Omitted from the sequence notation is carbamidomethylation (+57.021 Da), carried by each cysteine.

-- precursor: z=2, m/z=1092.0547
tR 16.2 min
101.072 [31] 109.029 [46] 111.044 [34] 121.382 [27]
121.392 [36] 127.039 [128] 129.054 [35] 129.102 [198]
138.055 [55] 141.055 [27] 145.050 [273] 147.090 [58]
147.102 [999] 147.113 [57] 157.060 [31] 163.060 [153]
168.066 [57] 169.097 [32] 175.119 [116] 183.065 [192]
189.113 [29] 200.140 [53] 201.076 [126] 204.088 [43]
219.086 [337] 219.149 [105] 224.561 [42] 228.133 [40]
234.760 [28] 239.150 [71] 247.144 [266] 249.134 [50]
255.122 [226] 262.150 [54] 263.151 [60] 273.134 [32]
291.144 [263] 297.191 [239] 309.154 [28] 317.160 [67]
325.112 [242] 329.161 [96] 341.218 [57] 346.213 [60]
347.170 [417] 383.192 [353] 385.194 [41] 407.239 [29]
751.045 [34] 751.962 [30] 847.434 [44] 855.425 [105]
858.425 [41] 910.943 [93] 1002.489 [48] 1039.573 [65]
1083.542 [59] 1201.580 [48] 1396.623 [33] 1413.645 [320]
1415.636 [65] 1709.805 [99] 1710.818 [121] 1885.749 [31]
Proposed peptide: VFVQPAKPDSQQGQGQGQQR (confidence 0.90)
PTMs: none
Elemental formula: C92H147N31O31
Calculated mass: 2182.0879 Da
Precursor error: +3.2 ppm
Share of listed intensity explained: 21%
From protein: Protein kinase domain-containing protein (CHLRE_17g739250v5, A0A2K3CRL8)
Protein positions: 331-350
Organism: Chlamydomonas reinhardtii
Precursor neutral mass: 2182.095 Da
Order not shown by the fragments: V1-F2, P5-K7, P8-D9, S10-Q12, G13-Q19
Interpreted peaks: 101.072 (Imm-Q) | 175.119 (y1) | 219.149 (a2) | 247.144 (b2) | 346.213 (b3) | 855.425 (y16^2+) | 858.425 (y8) | 910.943 (y17-NH3^2+) | 1083.542 (precursor-NH3^2+) | 1201.580 (y11) | 1396.623 (y13-NH3) | 1413.645 (y13) | 1709.805 (y16) | 1710.818 (y16 isotope)

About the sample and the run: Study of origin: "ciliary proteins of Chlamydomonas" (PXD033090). The sample comes from Chlamydomonas reinhardtii. Experimental condition: strain: 21gr (CC-1690, mt+); genotype: wild type; material: cilia. Protease used: trypsin. MS instrument: Q Exactive HF | fragmentation: HCD.